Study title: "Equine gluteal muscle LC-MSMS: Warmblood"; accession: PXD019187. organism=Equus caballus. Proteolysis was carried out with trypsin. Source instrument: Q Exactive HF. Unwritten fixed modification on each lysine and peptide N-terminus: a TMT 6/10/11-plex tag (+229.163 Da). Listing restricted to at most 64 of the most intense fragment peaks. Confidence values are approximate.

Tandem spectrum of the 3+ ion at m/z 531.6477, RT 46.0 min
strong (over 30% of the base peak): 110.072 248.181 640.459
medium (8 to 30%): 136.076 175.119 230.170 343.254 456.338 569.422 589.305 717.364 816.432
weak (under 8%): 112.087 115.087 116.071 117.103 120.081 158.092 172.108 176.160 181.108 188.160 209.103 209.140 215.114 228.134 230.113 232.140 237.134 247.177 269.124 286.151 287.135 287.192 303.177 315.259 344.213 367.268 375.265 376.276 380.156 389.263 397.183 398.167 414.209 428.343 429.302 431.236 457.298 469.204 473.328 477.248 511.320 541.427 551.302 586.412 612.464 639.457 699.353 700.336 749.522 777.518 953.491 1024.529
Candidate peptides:
1. LLIAHVQGTQAGR | 99%
Theoretical neutral mass: 1591.9361 Da
Precursor error: -9.3 ppm
Intensity explained: 83%
Order not fixed by the main ion series: G8-T9
Fragment annotation: 110.072 -> immonium H, 112.087 -> immonium R-NH3, 158.092 -> y1-NH3, 175.119 -> y1, 181.108 -> int. AH-CO, 209.103 -> int. AH, 209.140 -> int. HV-CO, 215.114 -> y2-NH3, 228.134 -> int. VQ, 230.113 -> int. TQ, 230.170 -> whole tag, 232.140 -> y2, 237.134 -> int. HV, 269.124 -> int. QGT-H2O, 286.151 -> y3-NH3, 287.135 -> int. QGT, 303.177 -> y3, 315.259 -> a1, 343.254 -> b1, 389.263 -> b5^2, 414.209 -> y4-NH3, 428.343 -> a2, 431.236 -> y4, 456.338 -> b2, 477.248 -> y9^2, 541.427 -> a3, 569.422 -> b3, 589.305 -> y6, 612.464 -> a4, 640.459 -> b4, 699.353 -> y7-H2O, 700.336 -> y7-NH3, 717.364 -> y7, 749.522 -> a5, 777.518 -> b5, 816.432 -> y8, 953.491 -> y9, 1024.529 -> y10